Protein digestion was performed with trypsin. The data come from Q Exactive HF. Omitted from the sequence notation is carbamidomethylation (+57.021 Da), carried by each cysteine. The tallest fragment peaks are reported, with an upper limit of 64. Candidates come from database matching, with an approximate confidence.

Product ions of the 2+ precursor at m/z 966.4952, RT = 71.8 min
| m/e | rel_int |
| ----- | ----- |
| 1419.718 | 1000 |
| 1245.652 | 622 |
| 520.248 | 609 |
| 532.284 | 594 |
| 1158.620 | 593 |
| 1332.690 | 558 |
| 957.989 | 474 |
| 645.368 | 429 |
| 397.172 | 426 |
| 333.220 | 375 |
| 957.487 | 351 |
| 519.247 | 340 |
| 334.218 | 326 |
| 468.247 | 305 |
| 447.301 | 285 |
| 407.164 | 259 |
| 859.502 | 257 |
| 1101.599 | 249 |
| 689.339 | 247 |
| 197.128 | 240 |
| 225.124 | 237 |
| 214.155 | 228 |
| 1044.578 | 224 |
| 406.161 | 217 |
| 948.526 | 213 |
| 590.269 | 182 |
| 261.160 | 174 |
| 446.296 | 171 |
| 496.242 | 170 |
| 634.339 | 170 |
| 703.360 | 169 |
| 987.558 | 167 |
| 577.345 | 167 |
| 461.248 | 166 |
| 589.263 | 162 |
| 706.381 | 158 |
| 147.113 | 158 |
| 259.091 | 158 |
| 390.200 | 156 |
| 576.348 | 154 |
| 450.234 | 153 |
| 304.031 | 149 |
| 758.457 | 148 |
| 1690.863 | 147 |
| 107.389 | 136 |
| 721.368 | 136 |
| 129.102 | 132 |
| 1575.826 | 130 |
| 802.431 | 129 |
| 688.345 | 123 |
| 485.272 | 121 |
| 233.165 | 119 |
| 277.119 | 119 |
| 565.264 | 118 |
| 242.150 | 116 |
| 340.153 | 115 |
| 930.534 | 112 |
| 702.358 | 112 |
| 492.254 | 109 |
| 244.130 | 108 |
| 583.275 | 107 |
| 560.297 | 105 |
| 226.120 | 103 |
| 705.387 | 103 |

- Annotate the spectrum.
  461.248 is y4; 532.284 is y5 +A; 645.368 is y6 +I; 758.457 is y7 +I; 859.502 is y8 +T; 930.534 is y9 +A; 987.558 is y10 +G; 1044.578 is y11 +G; 1101.599 is y12 +G; 1158.620 is y13 +G; 1245.652 is y14 +S; 1332.690 is y15 +S; 1419.718 is y16 +S; 1575.826 is y18 +GV; 242.150 is b2 +QL; 485.272 is y10-H2O^2; 225.124 is b2-NH3; 340.153 is b3-NH3; 397.172 is b4-NH3; 496.242 is b5-NH3; 583.275 is b6-NH3; 214.155 is a2; 957.487 is p-H2O^2; 957.989 is p-NH3^2; 226.120 is GVS-H2O internal; 244.130 is GVS internal

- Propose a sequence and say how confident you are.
  QLDGVSSSGGGGATIIAQGTR
Confidence: 99%
Also possible: nothing close

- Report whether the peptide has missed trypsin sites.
  No.

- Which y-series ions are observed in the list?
  y4, y5, y6, y7, y8, y9, y10, y11, y12, y13, y14, y15, y16 and y18.

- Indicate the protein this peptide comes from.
  Polymer-forming cytoskeletal family protein (HCBAA847_1383, A0AAI8MN37), residues 10 to 30.